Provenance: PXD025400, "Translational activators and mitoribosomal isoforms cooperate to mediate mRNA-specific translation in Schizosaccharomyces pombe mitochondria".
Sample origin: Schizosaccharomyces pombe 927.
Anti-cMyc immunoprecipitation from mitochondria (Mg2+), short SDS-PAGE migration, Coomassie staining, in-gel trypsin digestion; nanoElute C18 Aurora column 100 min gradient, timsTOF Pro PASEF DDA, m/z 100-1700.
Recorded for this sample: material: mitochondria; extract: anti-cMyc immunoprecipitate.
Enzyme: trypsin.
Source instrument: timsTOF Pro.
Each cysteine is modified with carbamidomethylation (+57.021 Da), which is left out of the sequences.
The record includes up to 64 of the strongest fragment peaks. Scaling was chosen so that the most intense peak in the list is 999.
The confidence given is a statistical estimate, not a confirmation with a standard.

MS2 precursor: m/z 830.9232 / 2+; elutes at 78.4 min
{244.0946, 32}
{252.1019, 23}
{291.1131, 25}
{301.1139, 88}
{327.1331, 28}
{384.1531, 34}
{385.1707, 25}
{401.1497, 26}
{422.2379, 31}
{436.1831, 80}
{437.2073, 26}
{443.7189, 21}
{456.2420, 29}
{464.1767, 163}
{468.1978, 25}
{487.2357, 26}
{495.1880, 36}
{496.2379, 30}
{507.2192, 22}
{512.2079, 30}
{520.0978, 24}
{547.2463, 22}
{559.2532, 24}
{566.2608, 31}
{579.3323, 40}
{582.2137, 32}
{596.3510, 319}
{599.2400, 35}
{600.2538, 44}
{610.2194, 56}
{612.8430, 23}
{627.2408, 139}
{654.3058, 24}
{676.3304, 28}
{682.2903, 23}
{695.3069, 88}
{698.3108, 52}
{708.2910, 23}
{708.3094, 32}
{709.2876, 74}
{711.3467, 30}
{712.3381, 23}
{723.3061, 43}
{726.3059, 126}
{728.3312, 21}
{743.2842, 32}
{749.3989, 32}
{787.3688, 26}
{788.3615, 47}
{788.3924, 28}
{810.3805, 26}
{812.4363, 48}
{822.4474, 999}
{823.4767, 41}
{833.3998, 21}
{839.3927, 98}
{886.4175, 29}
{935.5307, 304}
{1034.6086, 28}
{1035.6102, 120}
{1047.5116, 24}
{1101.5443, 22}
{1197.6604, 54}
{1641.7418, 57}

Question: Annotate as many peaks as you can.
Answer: 822.45 [y7], 596.35 [y5], 935.53 [y8], 464.18 [b4], 627.24 [b5], 726.31 [b6], 839.39 [b7], 301.11 [b3], 436.18 [a4], 709.29 [b6-NH3], 610.22 [b5-NH3], 1197.66 [y10], 698.31 [a6], 384.15 [GYY internal], 244.09 [b2], 422.24 [PPLN internal], 327.13 [YY internal]

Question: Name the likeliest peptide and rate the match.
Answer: DQGYYVLPEPPLNR (near certain, 99%)

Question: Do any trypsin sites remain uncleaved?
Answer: Count: 0.

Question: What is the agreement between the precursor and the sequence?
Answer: The computed m/z is 830.9201; the error is therefore +3.7 ppm.